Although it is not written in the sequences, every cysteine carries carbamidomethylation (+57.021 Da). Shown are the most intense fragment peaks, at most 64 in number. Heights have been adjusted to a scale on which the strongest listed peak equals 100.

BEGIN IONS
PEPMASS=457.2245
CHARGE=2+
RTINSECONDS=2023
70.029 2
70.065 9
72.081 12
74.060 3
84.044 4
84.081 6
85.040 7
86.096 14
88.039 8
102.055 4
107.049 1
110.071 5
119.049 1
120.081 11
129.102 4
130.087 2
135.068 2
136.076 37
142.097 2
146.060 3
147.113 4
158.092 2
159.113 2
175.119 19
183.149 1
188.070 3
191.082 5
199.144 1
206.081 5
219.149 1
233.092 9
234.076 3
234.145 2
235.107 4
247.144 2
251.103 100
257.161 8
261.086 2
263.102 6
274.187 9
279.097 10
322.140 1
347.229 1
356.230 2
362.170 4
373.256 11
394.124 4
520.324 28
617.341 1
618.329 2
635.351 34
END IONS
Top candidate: DYDFVVR
Reliability: near certain, 99%
Next best: none found
Modified residues: none
Elemental formula: C42H60N10O13
Precursor mass error: +0.3 ppm
Intensity explained: 75%
Backbone bonds with an ion: 5 of 6
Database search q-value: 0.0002
Source protein: Adenylosuccinate synthetase (purA, P56137)
Precursor neutral mass: 912.434 Da
Order not fixed by the main ion series: D1-Y2
Ions assigned: 175.119 (y1 +R) | 274.187 (y2 +V) | 373.256 (y3 +V) | 520.324 (y4 +F) | 635.351 (y5 +D) | 279.097 (b2 +DY) | 394.124 (b3 +D) | 158.092 (y1-NH3) | 257.161 (y2-NH3) | 356.230 (y3-NH3) | 617.341 (y5-H2O) | 618.329 (y5-NH3) | 261.086 (b2-H2O) | 88.039 (a1) | 251.103 (a2) | 199.144 (int(VV)) | 219.149 (int(FV-CO)) | 235.107 (int(DF-CO)) | 247.144 (int(FV)) | 263.102 (int(DF)) | 362.170 (int(DFV)) | 72.081 (imm V) | 120.081 (imm F) | 136.076 (imm Y)

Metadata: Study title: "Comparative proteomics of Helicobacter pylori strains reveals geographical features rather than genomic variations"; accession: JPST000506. The sample: organism: Helicobacter pylori. The proteins underwent trypsin digestion.